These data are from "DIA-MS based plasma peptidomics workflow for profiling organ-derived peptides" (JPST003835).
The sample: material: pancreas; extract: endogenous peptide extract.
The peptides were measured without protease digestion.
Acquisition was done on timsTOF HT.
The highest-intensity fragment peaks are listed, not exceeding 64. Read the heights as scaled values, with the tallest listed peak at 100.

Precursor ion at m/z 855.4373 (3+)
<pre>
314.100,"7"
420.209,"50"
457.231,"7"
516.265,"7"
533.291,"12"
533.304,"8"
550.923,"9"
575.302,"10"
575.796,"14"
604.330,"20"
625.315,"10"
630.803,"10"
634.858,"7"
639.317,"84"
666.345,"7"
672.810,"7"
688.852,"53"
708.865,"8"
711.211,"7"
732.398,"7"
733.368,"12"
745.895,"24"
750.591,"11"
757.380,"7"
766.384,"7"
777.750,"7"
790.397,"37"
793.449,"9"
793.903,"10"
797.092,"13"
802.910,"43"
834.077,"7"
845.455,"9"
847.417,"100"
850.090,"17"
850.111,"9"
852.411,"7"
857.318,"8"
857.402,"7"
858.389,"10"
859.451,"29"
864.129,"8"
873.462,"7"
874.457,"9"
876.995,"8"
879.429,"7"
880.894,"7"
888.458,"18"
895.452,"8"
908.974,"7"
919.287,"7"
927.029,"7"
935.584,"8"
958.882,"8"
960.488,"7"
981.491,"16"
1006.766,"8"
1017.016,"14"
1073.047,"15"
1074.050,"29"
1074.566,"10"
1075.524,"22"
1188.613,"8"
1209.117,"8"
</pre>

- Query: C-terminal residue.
  Glutamate, E.

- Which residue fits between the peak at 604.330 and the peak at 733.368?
  A difference of 129.038 is observed; it matches glutamate (E), residue mass 129.043.

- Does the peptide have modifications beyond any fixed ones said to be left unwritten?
  The answer is no.

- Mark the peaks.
  y4 420.209 | y5 +I 533.291 | y6 +A 604.330 | y7 +E 733.368 | y8 +G 790.397 | y9 +G 847.417 | y10 +L 960.488 | y11 +D 1075.524 | y12 +I 1188.613 | y14 2+ +EV 708.865 | b8 873.462 | b11 2+ +FQE 639.317 | b12 2+ +V 688.852 | b14 2+ +ID 802.910 | b15 2+ +L 859.451 | b20 2+ 1073.047 | b23 2+ +KGS 1209.117 | y5-NH3 516.265 | b11-NH3 2+ 630.803 | b14-H2O 2+ 793.903 | internal-EVID 457.231

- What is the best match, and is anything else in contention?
  - SQGSRPFIFQEVIDLGGEAIKGSE (0.99)

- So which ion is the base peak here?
  The ion y9 gives the peak at m/z 847.417; it corresponds to the last 9 residues (GGEAIKGSE), charge 1+.